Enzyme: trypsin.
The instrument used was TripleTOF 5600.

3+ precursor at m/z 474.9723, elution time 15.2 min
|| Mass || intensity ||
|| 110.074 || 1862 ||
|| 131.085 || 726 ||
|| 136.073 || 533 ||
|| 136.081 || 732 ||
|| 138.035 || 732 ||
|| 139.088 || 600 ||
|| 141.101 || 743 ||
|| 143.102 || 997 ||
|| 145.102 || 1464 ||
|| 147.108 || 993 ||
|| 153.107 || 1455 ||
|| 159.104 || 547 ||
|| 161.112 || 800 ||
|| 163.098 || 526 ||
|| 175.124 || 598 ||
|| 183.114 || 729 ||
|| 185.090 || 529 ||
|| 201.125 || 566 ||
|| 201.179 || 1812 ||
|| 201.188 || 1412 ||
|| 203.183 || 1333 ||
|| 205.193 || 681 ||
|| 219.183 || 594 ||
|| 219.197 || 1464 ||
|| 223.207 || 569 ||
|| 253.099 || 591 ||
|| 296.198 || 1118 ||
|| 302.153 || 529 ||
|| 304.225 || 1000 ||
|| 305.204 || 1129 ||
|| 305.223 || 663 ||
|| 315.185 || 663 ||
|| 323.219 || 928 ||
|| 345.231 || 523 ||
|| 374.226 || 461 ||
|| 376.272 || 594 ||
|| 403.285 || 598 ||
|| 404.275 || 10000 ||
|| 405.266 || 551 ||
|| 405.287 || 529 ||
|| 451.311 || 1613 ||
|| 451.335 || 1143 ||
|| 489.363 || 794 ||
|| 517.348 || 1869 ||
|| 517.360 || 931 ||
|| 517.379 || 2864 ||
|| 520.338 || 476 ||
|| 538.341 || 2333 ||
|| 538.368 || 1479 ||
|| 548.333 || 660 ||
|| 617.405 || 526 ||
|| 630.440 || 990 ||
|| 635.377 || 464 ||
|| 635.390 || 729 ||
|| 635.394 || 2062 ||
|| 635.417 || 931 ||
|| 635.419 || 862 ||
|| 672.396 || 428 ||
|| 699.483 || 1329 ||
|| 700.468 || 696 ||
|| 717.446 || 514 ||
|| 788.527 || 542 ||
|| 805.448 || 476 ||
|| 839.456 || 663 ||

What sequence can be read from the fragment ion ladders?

The 3+ precursor ion, m/z 474.9723, has neutral mass 1421.895 Da.

y series, read from the C-terminus, starting from water plus a proton (19.018):
y1 451.311: +432.293 = K(+304.21)
y2 538.341: +87.030 = S
y3 635.394: +97.053 = P
Intact peptide (MH+) less the final y ion: 787.51 = a gap, left open

From the N-terminus, the b series, with one proton (1.007) as its origin:
b1 404.275: +403.268 = V with the terminal +304.21
b2 517.360: +113.085 = L/I
b3 630.440: +113.080 = L/I

The complement of y 635.394 lies 158.08 from b 630.440: a gap that could be A + S, or G + T

That gives (itraq8)-VLL[gap 158.08]PSK(itraq8); these steps do not settle the rest. L = Leu or Ile.

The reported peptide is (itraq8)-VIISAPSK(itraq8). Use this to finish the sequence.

Gap 158.08 -> SA (158.069)
The whole peptide comes to 1421.907 Da, against 1421.895 measured.

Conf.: 0.99
Peaks accounted for: 404.275 = b1+ | 451.311 = y1+ | 489.363 = a2+ | 517.360 = b2+ | 538.341 = y2+ | 630.440 = b3+ | 635.394 = y3+